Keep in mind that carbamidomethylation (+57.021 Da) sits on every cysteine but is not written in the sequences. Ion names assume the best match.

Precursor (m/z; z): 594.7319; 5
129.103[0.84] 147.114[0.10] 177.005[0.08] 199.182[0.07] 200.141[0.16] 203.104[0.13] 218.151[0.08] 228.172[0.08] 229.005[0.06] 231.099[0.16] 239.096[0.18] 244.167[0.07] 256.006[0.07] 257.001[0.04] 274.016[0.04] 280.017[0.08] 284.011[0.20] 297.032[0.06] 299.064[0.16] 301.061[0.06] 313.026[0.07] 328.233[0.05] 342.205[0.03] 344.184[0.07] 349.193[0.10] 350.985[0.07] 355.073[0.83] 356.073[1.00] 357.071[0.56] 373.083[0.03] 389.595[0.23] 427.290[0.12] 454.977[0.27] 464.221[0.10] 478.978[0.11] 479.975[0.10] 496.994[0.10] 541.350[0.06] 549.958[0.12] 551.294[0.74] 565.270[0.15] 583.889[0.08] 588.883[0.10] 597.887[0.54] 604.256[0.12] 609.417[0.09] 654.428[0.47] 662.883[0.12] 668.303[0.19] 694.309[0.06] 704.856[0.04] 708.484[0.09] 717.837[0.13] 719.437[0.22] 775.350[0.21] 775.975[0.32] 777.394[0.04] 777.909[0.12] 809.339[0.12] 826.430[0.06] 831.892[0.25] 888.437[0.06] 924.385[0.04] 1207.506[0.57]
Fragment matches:
129.103,y1-18
147.114,y1
200.141,b2
218.151,y2
328.233,b3
342.205,internal LLD
349.193,y3
464.221,y4
541.350,b11^2
565.270,y5
588.883,b12-18^2
597.887,b12^2
604.256,y10^2
609.417,b6
654.428,b13^2
668.303,y11^2
694.309,y6
708.484,b7
717.837,y12^2
775.350,y13^2
809.339,y7
831.892,y14^2
888.437,y15^2
1207.506,y10
Candidates: {"AKKPALVAKSSILLDVKPWDDETDMAK": "99%"}
Theoretical neutral mass: 2968.5943 Da
Explained intensity: 40%
From protein: Elongation factor 1-beta (EEF1B2, P24534)
Protein positions: 131-157
Protein's organism: Homo sapiens

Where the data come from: Source species: Homo sapiens. Proteins were digested with trypsin. Fragmentation type: HCD.